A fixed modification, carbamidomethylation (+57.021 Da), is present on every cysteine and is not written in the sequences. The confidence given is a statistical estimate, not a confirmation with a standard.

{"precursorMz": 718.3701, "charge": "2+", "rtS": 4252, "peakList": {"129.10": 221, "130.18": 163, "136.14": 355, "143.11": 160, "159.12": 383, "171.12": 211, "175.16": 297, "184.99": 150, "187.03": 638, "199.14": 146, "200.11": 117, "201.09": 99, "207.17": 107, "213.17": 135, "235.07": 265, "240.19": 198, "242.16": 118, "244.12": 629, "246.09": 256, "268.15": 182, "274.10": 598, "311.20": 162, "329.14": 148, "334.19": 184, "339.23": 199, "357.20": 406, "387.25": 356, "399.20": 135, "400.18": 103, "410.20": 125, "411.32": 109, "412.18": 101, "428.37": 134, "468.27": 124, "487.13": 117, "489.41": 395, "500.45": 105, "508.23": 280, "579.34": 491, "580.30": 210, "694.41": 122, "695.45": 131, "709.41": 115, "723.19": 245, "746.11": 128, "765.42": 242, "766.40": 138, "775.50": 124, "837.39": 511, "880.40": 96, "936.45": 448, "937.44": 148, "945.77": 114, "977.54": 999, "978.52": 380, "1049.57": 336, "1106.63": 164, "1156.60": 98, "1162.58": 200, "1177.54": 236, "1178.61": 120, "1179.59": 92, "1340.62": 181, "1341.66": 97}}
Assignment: SWLLVNGAQYER
Match confidence: 0.99
Modifications: none
Chemical formula: C65H98N18O19
Calculated mass: 1434.7256 Da
Error: +0.1 ppm
Explained intensity: 28%
Bond coverage: 5 of 11
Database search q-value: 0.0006
Observed mass: 1434.726 Da
Annotated peaks: {"175.16": "y1 +R", "837.39": "y7", "936.45": "y8 +V", "1049.57": "y9 +L", "1162.58": "y10 +L", "274.10": "b2 +SW", "387.25": "b3 +L", "695.45": "b6-H2O", "246.09": "a2", "709.41": "prec-H2O++", "136.14": "imm(Y)", "159.12": "imm(W)", "937.44": "y8 isotope"}

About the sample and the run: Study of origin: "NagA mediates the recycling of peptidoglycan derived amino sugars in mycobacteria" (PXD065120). The sample is from Mycolicibacterium smegmatis. The sample: material: whole cells; medium: Middlebrook 7H9; time: mid-exponential phase (OD600 0.8); genotype: nagA deletion mutant. The proteins underwent trypsin digestion. Instrument for these spectra: Orbitrap Fusion. Low-resolution MS/MS; allow 0.5 m/z on fragment masses.